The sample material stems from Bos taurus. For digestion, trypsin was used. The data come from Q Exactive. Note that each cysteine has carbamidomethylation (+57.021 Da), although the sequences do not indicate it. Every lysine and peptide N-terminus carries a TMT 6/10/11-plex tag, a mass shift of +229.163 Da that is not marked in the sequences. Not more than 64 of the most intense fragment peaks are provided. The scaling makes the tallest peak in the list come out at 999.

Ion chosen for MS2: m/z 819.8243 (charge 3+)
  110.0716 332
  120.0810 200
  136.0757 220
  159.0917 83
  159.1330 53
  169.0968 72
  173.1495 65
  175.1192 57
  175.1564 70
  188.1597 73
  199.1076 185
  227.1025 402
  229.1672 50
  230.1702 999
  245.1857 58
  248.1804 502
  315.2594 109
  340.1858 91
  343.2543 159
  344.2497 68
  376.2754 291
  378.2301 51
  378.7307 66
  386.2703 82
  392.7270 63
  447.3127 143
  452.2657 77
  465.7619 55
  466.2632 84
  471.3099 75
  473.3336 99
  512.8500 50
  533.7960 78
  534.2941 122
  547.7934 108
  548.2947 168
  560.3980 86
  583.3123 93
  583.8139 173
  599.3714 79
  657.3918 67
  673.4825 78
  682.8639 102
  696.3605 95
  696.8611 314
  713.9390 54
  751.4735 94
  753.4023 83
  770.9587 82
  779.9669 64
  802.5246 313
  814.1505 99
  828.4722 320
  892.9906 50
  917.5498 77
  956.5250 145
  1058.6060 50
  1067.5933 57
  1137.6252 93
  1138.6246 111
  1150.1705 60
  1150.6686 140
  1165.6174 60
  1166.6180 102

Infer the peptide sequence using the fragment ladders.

The precursor has m/z 819.8243 and charge 3+, which gives a neutral mass of 2456.451 Da.

From the C-terminus, the y series, with water plus one proton (19.018) as its origin:
y1 376.2754: +357.2576 = K(+229.16)
y2 447.3127: +71.0373 = A
y3 560.3980: +113.0853 = L/I
y4 673.4825: +113.0845 = L/I
y5 802.5246: +129.0421 = E
y6 917.5498: +115.0252 = a mass that would fit D
Subtracting the last y ion from MH+: 1539.91 = a gap (residues unknown)

The b series is read from the N-terminus and starts from a proton (1.007):
b1 343.2543: +342.2470 = L/I with the terminal +229.16
b2 471.3099: +128.0556 = Q
b3 599.3714: +128.0615 = Q
b ion 956.5250: +357.1536 = a gap (residues unknown)

Across the two ladders, b 956.5250 to the complement of y 917.5498: 584.39 = a gap (residues unknown)

These singly charged ions give only part of the sequence: LQQ[357.1536 Da][584.39 Da][115.0252 Da]ELLAK. Each L may be isoleucine.

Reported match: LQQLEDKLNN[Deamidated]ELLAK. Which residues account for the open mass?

357.1536 Da is LED, whose residues add up to 357.154.
584.39 Da is K[TMT6plex]LN, whose residues add up to 584.385.
115.0252 Da is N[Deamidated], whose residues add up to 115.027.
Its calculated mass is 2456.446 Da, and the precursor gives 2456.451.

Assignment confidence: confident, 99%
Fragment assignments:
| m/z | ion |
|---|---|
| 376.2754 | y1+ |
| 447.3127 | y2+ |
| 560.3980 | y3+ |
| 673.4825 | y4+ |
| 802.5246 | y5+ |
| 917.5498 | y6+ |
| 751.4735 | y9++ |
| 343.2543 | b1+ |
| 471.3099 | b2+ |
| 599.3714 | b3+ |
| 956.5250 | b6+ |
| 657.3918 | b7++ |
| 713.9390 | b8++ |
| 770.9587 | b9++ |
| 828.4722 | b10++ |
| 892.9906 | b11++ |
| 315.2594 | a1+ |
| 814.1505 | parent-NH3+++ |
| 230.1702 | cleaved tag |